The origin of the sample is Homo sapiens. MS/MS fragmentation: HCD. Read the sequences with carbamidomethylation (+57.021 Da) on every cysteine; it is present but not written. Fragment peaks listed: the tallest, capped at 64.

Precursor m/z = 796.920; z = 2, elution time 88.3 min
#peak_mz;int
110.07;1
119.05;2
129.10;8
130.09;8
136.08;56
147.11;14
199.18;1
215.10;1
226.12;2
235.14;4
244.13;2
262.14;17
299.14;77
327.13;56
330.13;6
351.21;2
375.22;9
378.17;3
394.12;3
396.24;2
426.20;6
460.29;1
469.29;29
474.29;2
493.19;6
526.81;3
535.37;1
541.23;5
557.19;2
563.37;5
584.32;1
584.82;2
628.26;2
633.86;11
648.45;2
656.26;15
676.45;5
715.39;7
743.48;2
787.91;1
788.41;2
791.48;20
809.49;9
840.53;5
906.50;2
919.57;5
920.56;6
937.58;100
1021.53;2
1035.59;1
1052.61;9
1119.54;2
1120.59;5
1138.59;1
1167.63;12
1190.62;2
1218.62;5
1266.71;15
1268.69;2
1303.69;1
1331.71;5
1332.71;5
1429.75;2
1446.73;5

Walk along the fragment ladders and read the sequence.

Neutral mass 1591.825 Da (precursor m/z 796.920, 2+).

With water plus a proton (19.018) as the starting point, the y ladder from the C-terminus reads:
y1 147.11: +128.09 = K
y2 262.14: +115.03 = D
y3 375.22: +113.08 = L/I
y4 474.29: +99.07 = V
y6 743.48: +269.19 = tentatively L/I + R, order unknown
y7 840.53: +97.05 = P
y8 937.58: +97.05 = P
y9 1052.61: +115.03 = D
y10 1167.63: +115.02 = D
y11 1266.71: +99.08 = V
Difference between MH+ and the last y ion: 326.12 = a mass that would fit Y + Y

b ladder from the N-terminus, baseline proton = 1.007:
b2 327.13: +326.12 = a mass that would fit Y + Y
b3 426.20: +99.07 = V
b4 541.23: +115.03 = D
b5 656.26: +115.03 = D
b? 1119.54: +463.28 = an open gap
b? 1218.62: +99.08 = V
b? 1331.71: +113.09 = L/I
b? 1446.73: +115.02 = D
From the last b ion to the whole peptide (MH+, less water): 128.09 = K

Putting the steps together: <326.12>VDDPP<269.19>VLDK. This is not a full sequence. Read L as L or I.

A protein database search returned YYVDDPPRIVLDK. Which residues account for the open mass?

326.12: YY, 326.127 by calculation
269.19: RI, 269.185 by calculation
The peptide's calculated mass is 1591.825 Da.

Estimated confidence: almost certain, 99%
Ions assigned: y1 (147.11); y2 (262.14); y3 (375.22); y4 (474.29); y6 (743.48); y7 (840.53); y8 (937.58); y8^2 (469.29); y9 (1052.61); y9^2 (526.81); y10 (1167.63); y10^2 (584.32); y11 (1266.71); y11^2 (633.86); y12^2 (715.39); b2 (327.13); b3 (426.20); b4 (541.23); b5 (656.26); b9 (1119.54); b10 (1218.62); b11 (1331.71); b12 (1446.73); y1-H2O (129.10); y1-NH3 (130.09); y2-H2O (244.13); y8-H2O (919.57); y8-NH3 (920.56); y8-H2O^2 (460.29); y9-NH3 (1035.59); a2 (299.14); a5 (628.26); a10 (1190.62); precursor-H2O^2 (787.91); precursor-NH3^2 (788.41); internal VD (215.10); internal VDD (330.13); internal PPR (351.21); internal YVD (378.17); internal YVDD (493.19); internal PPRIV (563.37); internal PPRIVL (676.45); imm(Y) (136.08); y10^2 isotope (584.82); b11 isotope (1332.71)